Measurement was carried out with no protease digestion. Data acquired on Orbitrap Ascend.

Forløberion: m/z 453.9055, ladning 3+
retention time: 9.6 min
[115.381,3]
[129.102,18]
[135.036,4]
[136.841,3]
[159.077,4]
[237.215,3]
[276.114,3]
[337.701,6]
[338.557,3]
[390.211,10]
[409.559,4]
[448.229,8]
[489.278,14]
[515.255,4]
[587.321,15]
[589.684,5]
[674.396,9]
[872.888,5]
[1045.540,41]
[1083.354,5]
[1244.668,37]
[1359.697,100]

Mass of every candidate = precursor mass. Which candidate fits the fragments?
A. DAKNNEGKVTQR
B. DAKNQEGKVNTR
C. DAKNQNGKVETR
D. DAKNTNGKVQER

DAKNQEGKVNTR, candidate B.

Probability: 0.99
Peak annotations:
159.077	a2
337.701	y6++
390.211	y3
448.229	parent-NH3+++
489.278	y4
587.321	y10++
674.396	y6
1045.540	y9
1244.668	y11
1359.697	parent